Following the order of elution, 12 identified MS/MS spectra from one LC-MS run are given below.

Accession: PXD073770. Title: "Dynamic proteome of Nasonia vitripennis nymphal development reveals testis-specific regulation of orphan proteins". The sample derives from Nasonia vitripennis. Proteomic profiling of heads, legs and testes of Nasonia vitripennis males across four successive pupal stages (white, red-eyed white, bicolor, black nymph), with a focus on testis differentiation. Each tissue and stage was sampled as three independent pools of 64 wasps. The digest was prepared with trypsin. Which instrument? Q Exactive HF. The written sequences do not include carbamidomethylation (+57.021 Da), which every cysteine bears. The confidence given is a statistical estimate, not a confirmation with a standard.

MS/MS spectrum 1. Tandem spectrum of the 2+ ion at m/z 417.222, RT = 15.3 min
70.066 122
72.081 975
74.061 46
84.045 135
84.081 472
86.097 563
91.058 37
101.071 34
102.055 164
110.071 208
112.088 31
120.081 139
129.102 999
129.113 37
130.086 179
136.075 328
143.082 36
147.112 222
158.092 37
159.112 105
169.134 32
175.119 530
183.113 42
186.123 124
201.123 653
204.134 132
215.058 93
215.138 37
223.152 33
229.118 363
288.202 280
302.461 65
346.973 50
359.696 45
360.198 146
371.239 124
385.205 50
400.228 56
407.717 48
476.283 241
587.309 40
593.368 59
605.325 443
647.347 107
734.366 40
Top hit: VEESTLR
Match probability: 99%
PTMs: none
Share of listed intensity explained: 54%
Source protein: MSP domain-containing protein (100114006, A0A7M7G1Q1)
Position in protein: 191-197
Organism: Nasonia vitripennis
Fragment ions: y1 (175.119) | y2 (288.202) | y4 (476.283) | y5 (605.325) | y6 (734.366) | b2 (229.118) | y1-NH3 (158.092) | y3-H2O (371.239) | y5-H2O (587.309) | a2 (201.123) | int(TL) (215.138) | Imm-V (72.081) | Imm-T (74.061) | Imm-E-H2O (84.045) | Imm-L/I (86.097) | Imm-E (102.055) | Imm-R-NH3 (112.088) | Imm-R (129.113)

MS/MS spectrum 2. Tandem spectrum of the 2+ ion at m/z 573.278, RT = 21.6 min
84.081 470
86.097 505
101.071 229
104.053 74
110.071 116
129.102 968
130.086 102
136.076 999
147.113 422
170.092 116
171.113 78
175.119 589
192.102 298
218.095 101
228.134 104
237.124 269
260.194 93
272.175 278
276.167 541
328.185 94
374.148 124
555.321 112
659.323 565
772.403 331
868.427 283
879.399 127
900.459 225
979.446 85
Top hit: NMQLGGNANAR
Match probability: 90%
PTMs: none
Share of listed intensity explained: 34%
Source protein: Arf-GAP domain-containing protein (100119166, A0A7M7IPK8)
Position in protein: 80-90
Organism: Nasonia vitripennis
Fragment ions: y1 (175.119) | y7 (659.323) | y8 (772.403) | y9 (900.459) | b3 (374.148) | a2 (218.095) | int(LGG) (228.134) | Imm-L/I (86.097) | Imm-Q (101.071) | Imm-M (104.053)

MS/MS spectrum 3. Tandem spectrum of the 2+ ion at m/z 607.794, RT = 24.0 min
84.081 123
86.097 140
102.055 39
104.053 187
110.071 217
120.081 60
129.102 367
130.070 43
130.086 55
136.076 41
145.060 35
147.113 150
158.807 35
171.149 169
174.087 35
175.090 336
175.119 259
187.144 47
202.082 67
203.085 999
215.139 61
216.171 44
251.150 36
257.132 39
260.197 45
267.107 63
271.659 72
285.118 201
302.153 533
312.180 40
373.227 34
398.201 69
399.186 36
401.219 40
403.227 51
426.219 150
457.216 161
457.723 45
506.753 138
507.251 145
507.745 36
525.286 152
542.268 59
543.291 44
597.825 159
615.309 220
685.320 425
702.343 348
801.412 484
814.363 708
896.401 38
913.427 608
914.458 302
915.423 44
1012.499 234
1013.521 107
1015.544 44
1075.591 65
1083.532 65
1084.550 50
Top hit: MAVVECVNHR
Match probability: 99%
PTMs: only the fixed ones
Share of listed intensity explained: 58%
Fragment ions: y1 (175.119) | y2 (312.180) | y3 (426.219) | y4 (525.286) | y5 (685.320) | y6 (814.363) | y7 (913.427) | y7^2 (457.216) | y8 (1012.499) | y8^2 (506.753) | y9 (1083.532) | y9^2 (542.268) | b2 (203.085) | b3 (302.153) | b4 (401.219) | y7-NH3 (896.401) | a2 (175.090) | a4 (373.227) | Imm-E (102.055) | Imm-M (104.053) | Imm-H (110.071) | y8^2 13C (507.251)

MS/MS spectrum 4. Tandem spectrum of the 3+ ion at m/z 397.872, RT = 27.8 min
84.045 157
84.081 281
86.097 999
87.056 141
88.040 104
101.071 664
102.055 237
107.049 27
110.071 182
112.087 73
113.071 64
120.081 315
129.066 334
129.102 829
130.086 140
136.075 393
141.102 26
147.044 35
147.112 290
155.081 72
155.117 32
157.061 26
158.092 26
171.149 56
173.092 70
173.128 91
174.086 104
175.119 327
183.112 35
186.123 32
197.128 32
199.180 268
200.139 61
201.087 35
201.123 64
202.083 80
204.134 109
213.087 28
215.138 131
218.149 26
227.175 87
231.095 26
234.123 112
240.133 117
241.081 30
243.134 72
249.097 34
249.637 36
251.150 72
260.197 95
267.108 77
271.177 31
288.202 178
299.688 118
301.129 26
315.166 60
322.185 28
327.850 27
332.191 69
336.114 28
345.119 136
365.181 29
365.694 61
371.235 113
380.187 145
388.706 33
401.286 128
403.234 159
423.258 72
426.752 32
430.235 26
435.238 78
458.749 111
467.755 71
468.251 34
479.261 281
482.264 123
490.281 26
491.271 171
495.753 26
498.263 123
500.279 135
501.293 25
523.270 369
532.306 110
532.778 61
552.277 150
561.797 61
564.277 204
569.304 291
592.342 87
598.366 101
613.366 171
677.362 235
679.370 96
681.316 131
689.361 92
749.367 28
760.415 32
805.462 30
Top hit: GAEEKLEM[+15.9949]IR
Match probability: 99%
PTMs: oxidation on M8
Share of listed intensity explained: 39%
Source protein: 14-3-3 protein epsilon (100114066, A0A7M7H8P9)
Position in protein: 74-83
Organism: Nasonia vitripennis
Fragment ions: y1 (175.119) | y2 (288.202) | y3 (435.238) | y4 (564.277) | y5 (677.362) | y6 (805.462) | y6^2 (403.234) | y7^2 (467.755) | b2 (129.066) | y1-NH3 (158.092) | y2-NH3 (271.177) | y4-CH4SO (500.279) | y5-CH4SO (613.366) | y6-CH4SO^2 (371.235) | y7-H2O^2 (458.749) | y8-H2O^2 (523.270) | a2 (101.071) | Imm-E-H2O (84.045) | Imm-K-NH3 (84.081) | Imm-L/I (86.097) | Imm-E (102.055) | Imm-R-NH3 (112.087)
Apparently also in the isolation window: NSLFQGK, 2+, precursor 397.21. Ions: y1 (147.112) | b2 (202.083) | y2 (204.134) | b3 (315.166) | y3 (332.191) | y4 (479.261) | y5 (592.342)

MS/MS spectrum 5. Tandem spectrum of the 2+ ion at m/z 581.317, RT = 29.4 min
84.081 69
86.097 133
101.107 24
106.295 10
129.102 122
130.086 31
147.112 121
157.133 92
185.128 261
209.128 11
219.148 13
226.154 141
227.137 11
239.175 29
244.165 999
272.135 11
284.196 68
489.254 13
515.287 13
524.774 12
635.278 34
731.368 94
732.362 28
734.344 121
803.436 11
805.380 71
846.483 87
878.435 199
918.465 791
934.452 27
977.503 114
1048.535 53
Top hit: IAVFSERDPK
Match probability: 99%
PTMs: none
Share of listed intensity explained: 89%
Source protein: Glyceraldehyde-3-phosphate dehydrogenase (100118170, A0A7M7QU19)
Position in protein: 71-80
Organism: Nasonia vitripennis
Fragment ions: y1 (147.112) | y2 (244.165) | y4 (515.287) | y6 (731.368) | y7 (878.435) | y8 (977.503) | y8^2 (489.254) | y9 (1048.535) | y9^2 (524.774) | b2 (185.128) | b3 (284.196) | b7 (803.436) | b8 (918.465) | y1-H2O (129.102) | y1-NH3 (130.086) | y2-H2O (226.154) | y2-NH3 (227.137) | a2 (157.133) | int(RD) (272.135) | Imm-K-NH3 (84.081) | Imm-L/I (86.097) | Imm-K (101.107)

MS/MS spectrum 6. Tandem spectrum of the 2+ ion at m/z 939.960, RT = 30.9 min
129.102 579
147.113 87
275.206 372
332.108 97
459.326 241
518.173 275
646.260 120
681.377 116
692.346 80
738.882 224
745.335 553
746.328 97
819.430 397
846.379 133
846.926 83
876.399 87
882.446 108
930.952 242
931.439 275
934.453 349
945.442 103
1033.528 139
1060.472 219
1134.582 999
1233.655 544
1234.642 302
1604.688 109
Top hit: DATDDKVTVDCAEAIKK
Match probability: 99%
PTMs: only the fixed ones
Share of listed intensity explained: 93%
Source protein: Isocitrate dehydrogenase [NADP] (A0A7M7GAJ9)
Position in protein: 120-136
Organism: Nasonia vitripennis
Fragment ions: y1 (147.113) | y2 (275.206) | y4 (459.326) | y7 (819.430) | y8 (934.453) | y9 (1033.528) | y10 (1134.582) | y11 (1233.655) | y12^2 (681.377) | y13^2 (738.882) | y15^2 (846.926) | y16^2 (882.446) | b5 (518.173) | b6 (646.260) | b7 (745.335) | b8 (846.379) | b9 (945.442) | b10 (1060.472) | b14^2 (746.328) | b15 (1604.688) | y1-H2O (129.102) | prec-H2O^2 (930.952) | prec-NH3^2 (931.439) | int(TDD) (332.108)

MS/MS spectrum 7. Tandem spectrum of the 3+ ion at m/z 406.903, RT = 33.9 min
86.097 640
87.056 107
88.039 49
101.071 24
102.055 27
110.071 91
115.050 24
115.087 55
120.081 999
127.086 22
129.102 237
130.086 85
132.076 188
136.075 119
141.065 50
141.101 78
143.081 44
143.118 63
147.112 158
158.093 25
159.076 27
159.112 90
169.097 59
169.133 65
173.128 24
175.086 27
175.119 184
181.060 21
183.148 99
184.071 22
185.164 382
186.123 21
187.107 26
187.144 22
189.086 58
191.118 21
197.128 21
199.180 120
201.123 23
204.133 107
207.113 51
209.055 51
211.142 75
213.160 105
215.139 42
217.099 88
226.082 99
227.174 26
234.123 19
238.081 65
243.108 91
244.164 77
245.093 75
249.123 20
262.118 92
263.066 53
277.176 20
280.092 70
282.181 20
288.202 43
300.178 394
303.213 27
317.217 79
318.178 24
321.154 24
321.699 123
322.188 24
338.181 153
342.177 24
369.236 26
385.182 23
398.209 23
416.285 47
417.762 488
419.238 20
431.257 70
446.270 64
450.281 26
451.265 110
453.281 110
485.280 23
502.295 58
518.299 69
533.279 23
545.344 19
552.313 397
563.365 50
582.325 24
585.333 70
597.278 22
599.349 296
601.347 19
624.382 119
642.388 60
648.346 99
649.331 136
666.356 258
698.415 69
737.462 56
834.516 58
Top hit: NQAAPLAHVIGK
Match probability: 99%
PTMs: none
Share of listed intensity explained: 35%
Source protein: Phosphoribosylformylglycinamidine synthase (A0A7M7QV66)
Position in protein: 971-982
Organism: Nasonia vitripennis
Fragment ions: y1 (147.112) | y2 (204.133) | y3 (317.217) | y3^2 (159.112) | y4 (416.285) | y5^2 (277.176) | y6 (624.382) | y7 (737.462) | y7^2 (369.236) | y8 (834.516) | y8^2 (417.762) | y9^2 (453.281) | b2 (243.108) | b4 (385.182) | b7 (666.356) | y1-H2O (129.102) | y1-NH3 (130.086) | y2-H2O (186.123) | y2-NH3 (187.107) | b2-NH3 (226.082) | b7-H2O (648.346) | b7-NH3 (649.331) | a1 (87.056) | int(APL) (282.181) | int(LAH) (322.188) | int(PLAH) (419.238) | Imm-L/I (86.097) | Imm-Q (101.071) | Imm-H (110.071)
Apparently also in the isolation window: VIPALNGK, 2+, precursor 406.25. Ions: b2 (213.160) | y3 (318.178) | y4 (431.257) | y5 (502.295) | y6 (599.349)

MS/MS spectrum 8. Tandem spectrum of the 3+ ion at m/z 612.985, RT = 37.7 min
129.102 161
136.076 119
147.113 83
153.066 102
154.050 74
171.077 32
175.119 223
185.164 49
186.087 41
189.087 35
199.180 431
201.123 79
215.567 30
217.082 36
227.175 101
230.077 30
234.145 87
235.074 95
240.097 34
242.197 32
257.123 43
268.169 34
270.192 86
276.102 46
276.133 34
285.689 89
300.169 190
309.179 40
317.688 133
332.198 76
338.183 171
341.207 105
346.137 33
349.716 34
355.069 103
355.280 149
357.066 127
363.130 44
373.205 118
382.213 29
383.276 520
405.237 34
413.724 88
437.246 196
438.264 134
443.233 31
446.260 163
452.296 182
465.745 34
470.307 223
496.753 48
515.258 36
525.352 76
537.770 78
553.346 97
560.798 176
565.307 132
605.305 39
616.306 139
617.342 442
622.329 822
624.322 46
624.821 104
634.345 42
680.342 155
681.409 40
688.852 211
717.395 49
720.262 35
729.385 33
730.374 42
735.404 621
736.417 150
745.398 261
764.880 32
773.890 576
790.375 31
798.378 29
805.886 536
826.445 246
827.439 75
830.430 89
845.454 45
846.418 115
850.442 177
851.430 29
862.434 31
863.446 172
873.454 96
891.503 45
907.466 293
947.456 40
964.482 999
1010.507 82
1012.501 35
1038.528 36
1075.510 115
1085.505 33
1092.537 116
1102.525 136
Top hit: IISM[+15.9949]QQGGDLGQVYRR
Match probability: 90%
PTMs: oxidation on M4
Share of listed intensity explained: 24%
Fragment ions: y1 (175.119) | y7 (891.503) | y7^2 (446.260) | y10^2 (560.798) | y11^2 (624.821) | y12^2 (688.852) | y14^2 (805.886) | y15^2 (862.434) | b2 (227.175) | y11-NH3^2 (616.306) | y12-NH3^2 (680.342) | y14-CH4SO^2 (773.890) | y15-CH4SO^2 (830.430) | b4-H2O (443.233) | a2 (199.180) | Imm-Y (136.076)

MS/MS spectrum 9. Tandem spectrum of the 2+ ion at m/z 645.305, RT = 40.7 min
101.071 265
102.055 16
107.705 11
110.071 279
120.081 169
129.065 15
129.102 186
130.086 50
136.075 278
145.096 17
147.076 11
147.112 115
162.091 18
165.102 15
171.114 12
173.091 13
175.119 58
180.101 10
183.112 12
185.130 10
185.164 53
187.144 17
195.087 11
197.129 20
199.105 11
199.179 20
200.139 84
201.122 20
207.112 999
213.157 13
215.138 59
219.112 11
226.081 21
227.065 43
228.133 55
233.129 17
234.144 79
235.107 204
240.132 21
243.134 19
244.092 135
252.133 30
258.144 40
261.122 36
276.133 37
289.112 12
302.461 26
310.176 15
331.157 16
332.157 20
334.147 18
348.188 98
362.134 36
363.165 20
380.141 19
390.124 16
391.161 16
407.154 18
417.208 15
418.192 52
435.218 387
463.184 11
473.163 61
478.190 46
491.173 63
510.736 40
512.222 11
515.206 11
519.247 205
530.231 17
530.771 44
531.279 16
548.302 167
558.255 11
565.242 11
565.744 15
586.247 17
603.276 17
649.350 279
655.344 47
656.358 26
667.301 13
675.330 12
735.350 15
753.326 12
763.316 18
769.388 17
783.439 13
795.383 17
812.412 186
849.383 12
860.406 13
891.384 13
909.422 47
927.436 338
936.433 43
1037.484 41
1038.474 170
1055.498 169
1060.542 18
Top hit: SFQDYTISNSK
Match probability: 99%
PTMs: none
Share of listed intensity explained: 75%
Source protein: Plastin-2 (A0A7M7H9A6)
Position in protein: 532-542
Organism: Nasonia vitripennis
Fragment ions: y1 (147.112) | y2 (234.144) | y3 (348.188) | y4 (435.218) | y5 (548.302) | y6 (649.350) | y7 (812.412) | y8 (927.436) | y9 (1055.498) | b2 (235.107) | b3 (363.165) | b4 (478.190) | y1-H2O (129.102) | y1-NH3 (130.086) | y3-NH3 (331.157) | y4-H2O (417.208) | y4-NH3 (418.192) | y5-NH3 (531.279) | y7-NH3 (795.383) | y8-H2O (909.422) | y9-H2O (1037.484) | y9-NH3 (1038.474) | y9-H2O^2 (519.247) | a2 (207.112) | int(IS-H2O) (183.112) | int(TI-CO) (187.144) | int(TI-H2O) (197.129) | int(IS) (201.122) | int(TI) (215.138) | int(QD) (244.092) | int(FQ) (276.133) | int(SNS) (289.112) | int(DYT-H2O) (362.134) | int(DYT) (380.141) | int(FQD) (391.161) | int(QDY) (407.154) | Imm-Q (101.071) | Imm-F (120.081) | Imm-Y (136.075)

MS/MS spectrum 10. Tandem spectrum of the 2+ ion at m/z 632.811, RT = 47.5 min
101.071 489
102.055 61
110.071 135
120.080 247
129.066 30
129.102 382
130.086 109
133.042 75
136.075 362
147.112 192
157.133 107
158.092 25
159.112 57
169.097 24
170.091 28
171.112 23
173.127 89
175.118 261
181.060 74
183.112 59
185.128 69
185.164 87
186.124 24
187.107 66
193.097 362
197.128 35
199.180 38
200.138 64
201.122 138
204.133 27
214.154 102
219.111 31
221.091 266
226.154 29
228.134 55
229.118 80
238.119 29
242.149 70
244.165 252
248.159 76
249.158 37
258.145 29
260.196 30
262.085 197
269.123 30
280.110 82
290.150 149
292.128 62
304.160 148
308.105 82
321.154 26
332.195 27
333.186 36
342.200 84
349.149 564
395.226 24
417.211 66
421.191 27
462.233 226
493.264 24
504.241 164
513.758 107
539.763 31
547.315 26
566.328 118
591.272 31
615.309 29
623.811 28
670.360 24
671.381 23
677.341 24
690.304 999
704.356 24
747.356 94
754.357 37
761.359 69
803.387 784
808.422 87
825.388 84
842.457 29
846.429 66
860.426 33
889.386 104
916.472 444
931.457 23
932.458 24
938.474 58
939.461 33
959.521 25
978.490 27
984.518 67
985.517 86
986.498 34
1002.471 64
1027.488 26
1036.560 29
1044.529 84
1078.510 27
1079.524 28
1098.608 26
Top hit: GYQILGEAEER
Match probability: 99%
PTMs: none
Share of listed intensity explained: 53%
Source protein: Fatty acid synthase (100121447, A0A7M7GC03)
Position in protein: 495-505
Organism: Nasonia vitripennis
Fragment ions: y1 (175.118) | y2 (304.160) | y4 (504.241) | y6 (690.304) | y7 (803.387) | y8 (916.472) | y9 (1044.529) | b2 (221.091) | b3 (349.149) | b4 (462.233) | y1-NH3 (158.092) | y9-H2O^2 (513.758) | b6-NH3 (615.309) | a2 (193.097) | a3 (321.154) | prec-H2O^2 (623.811) | int(LG) (171.112) | int(QI-CO) (214.154) | int(QI) (242.149) | int(YQ) (292.128) | Imm-Q (101.071) | Imm-E (102.055) | Imm-Y (136.075)

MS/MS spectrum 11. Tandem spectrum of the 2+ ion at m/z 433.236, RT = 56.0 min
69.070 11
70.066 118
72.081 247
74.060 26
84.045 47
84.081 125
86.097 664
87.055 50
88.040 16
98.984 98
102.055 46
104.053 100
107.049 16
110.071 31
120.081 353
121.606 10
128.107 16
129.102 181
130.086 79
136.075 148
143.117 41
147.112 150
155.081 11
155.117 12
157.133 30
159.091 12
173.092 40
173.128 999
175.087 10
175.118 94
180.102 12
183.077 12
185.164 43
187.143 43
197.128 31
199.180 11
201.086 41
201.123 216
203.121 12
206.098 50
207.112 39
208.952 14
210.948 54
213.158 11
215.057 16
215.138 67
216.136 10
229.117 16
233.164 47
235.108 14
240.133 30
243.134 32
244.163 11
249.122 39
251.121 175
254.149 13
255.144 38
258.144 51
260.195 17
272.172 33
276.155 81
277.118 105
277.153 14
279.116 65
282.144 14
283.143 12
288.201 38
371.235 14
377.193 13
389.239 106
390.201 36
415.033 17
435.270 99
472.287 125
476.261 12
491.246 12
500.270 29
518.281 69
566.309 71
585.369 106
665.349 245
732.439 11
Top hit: SLFELEK
Match probability: 90%
Next best: SIFELEK, probability 5%
Leucine and isoleucine cannot be told apart here.
PTMs: none
Share of listed intensity explained: 59%
Fragment ions, assuming the first: y1 (147.112) | y2 (276.155) | y3 (389.239) | y4 (518.281) | y5 (665.349) | b2 (201.123) | y1-H2O (129.102) | y1-NH3 (130.086) | y2-H2O (258.144) | y4-H2O (500.270) | a2 (173.128) | int(EL-CO) (215.138) | int(EL) (243.134) | int(FE-CO) (249.122) | int(FE) (277.118) | int(LFE) (390.201) | Imm-E-H2O (84.045) | Imm-K-NH3 (84.081) | Imm-L/I (86.097) | Imm-E (102.055) | Imm-F (120.081)

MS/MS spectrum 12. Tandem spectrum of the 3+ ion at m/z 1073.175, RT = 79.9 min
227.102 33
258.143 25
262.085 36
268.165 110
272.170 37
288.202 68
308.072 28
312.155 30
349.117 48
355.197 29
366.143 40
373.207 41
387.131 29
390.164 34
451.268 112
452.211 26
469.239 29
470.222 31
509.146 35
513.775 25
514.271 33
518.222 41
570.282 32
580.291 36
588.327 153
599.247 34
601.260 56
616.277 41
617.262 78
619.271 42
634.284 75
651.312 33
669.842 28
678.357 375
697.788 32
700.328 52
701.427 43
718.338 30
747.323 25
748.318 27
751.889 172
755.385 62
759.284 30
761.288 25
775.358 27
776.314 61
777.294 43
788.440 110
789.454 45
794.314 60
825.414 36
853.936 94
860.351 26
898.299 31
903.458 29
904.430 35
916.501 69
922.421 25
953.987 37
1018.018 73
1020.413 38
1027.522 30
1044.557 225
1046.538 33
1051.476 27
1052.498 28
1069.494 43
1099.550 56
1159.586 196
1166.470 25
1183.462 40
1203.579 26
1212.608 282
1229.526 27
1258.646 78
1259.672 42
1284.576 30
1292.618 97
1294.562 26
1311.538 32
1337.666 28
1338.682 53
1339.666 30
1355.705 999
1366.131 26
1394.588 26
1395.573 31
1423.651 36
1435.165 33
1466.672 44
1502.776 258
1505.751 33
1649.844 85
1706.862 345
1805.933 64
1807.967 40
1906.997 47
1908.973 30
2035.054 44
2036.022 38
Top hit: ATISNM[+15.9949]CPEYGATVGFFPVDQQSLHYLR
Match probability: 99%
PTMs: oxidation on M6
Share of listed intensity explained: 81%
Source protein: Cytoplasmic aconitate hydratase (A0A7M7TAC9)
Position in protein: 297-324
Organism: Nasonia vitripennis
Fragment ions: y2 (288.202) | y3 (451.268) | y4 (588.327) | y6 (788.440) | y7 (916.501) | y8 (1044.557) | y9 (1159.586) | y9^2 (580.291) | y10 (1258.646) | y11 (1355.705) | y11^2 (678.357) | y12 (1502.776) | y12^2 (751.889) | y13 (1649.844) | y13^2 (825.414) | y14 (1706.862) | y14^2 (853.936) | y15 (1805.933) | y15^2 (903.458) | y16 (1906.997) | y16^2 (953.987) | y18 (2035.054) | y18^2 (1018.018) | y19^2 (1099.550) | y21^2 (1212.608) | y22^2 (1292.618) | y23^2 (1366.131) | y25^2 (1466.672) | b4 (373.207) | b6 (634.284) | b7 (794.314) | b9 (1020.413) | b10 (1183.462) | b12 (1311.538) | y8-NH3 (1027.522) | y8-H2O^2 (513.775) | y8-NH3^2 (514.271) | y11-NH3 (1338.682) | y11-NH3^2 (669.842) | y21-H2O^2 (1203.579) | b3-H2O (268.165) | b4-H2O (355.197) | b5-H2O (469.239) | b5-NH3 (470.222) | b6-H2O (616.277) | b6-NH3 (617.262) | b7-H2O (776.314) | b7-NH3 (777.294) | b13-H2O (1394.588) | b13-NH3 (1395.573) | int(PE) (227.102) | int(TVG) (258.143) | int(NM[+15.9949]) (262.085) | int(M[+15.9949]C) (308.072) | int(PVD) (312.155) | int(SNM[+15.9949]) (349.117) | int(CPE) (387.131) | int(PEY) (390.164) | int(SNM[+15.9949]C) (509.146) | int(PEYGA) (518.222) | int(PEYGAT) (619.271)